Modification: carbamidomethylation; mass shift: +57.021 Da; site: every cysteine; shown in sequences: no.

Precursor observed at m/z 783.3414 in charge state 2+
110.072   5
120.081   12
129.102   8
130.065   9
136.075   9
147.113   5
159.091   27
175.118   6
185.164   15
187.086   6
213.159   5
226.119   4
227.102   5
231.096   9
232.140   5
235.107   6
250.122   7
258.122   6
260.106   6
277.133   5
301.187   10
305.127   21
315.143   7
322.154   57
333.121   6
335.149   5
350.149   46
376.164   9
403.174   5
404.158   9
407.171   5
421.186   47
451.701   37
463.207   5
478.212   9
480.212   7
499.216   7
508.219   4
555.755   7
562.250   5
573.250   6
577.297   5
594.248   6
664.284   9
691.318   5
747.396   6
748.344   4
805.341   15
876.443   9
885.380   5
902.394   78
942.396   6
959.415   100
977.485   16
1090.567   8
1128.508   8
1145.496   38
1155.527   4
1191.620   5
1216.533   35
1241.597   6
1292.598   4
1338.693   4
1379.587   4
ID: WYAWGPPNMQCR
ID confidence: very strong
Formula: C71H96N20O17S2 | Theoretical neutral mass: 1564.6704 Da | Cleavages seen: 10 of 11 | Protein match: Metastasis-associated protein MTA2 (MTA2, O94776) | Stretches of unproven order: P7-N8
Peak identities:
* 136.075 = Imm-Y
* 159.091 = Imm-W
* 175.118 = y1
* 235.107 = internal YA
* 258.122 = internal AW
* 260.106 = internal MQ
* 315.143 = internal AWG
* 322.154 = a2
* 335.149 = y2
* 350.149 = b2
* 403.174 = y6++
* 421.186 = b3
* 451.701 = y7++
* 463.207 = y3
* 480.212 = y8++
* 573.250 = y9++
* 594.248 = y4
* 664.284 = b5
* 805.341 = y6
* 902.394 = y7
* 942.396 = y8-NH3
* 959.415 = y8
* 1145.496 = y9
* 1216.533 = y10
* 1379.587 = y11

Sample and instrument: Taxon: Homo sapiens. Recorded for this sample: strain: K562; treatment: none (nuclear proteome); extract: nuclear extract, FASP digest; method: label-free, SAX fractionation; fraction: SAX pH 6. Tandem mass spectra were obtained by HCD.